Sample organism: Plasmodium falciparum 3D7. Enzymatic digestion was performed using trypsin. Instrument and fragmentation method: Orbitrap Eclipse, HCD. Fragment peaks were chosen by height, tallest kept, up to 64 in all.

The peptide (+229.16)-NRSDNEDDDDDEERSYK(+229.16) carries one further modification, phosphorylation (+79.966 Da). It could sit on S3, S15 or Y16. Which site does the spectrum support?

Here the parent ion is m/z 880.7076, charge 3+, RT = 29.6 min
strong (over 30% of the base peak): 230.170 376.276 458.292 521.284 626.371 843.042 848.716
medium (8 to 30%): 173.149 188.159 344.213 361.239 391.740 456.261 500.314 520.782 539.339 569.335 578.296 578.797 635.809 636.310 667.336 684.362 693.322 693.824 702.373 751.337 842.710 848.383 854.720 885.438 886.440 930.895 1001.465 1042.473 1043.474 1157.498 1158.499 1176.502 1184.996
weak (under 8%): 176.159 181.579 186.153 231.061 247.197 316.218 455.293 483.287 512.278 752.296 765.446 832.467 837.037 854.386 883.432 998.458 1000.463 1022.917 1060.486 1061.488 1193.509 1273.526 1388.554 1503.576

The residue carrying it is S3: (+229.16)-NRS(+79.97)DNEDDDDDEERSYK(+229.16). The ions y5²⁺ at 456.261, y6²⁺ at 520.782 and y3 at 626.371 fit S3 and not S15. y6²⁺ at 520.782, y2 at 539.339 and y3 at 626.371 can be explained by S3 but not by Y16.

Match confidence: 0.99
Assigned peaks:
230.170 whole tag
316.218 a1
344.213 b1
376.276 y1
391.740 y4²⁺
456.261 y5²⁺
483.287 b2-NH3
500.314 b2
520.782 y6²⁺
521.284 y6²⁺+i
539.339 y2
569.335 b3-H3PO4
578.296 y7²⁺
578.797 y7²⁺+i
626.371 y3
635.809 y8²⁺
636.310 y8²⁺+i
684.362 b4-H3PO4
693.322 y9²⁺
693.824 y9²⁺+i
765.446 y4-NH3
1042.473 b7-H3PO4
1043.474 b7-H3PO4+i
1157.498 b8-H3PO4
1158.499 b8-H3PO4+i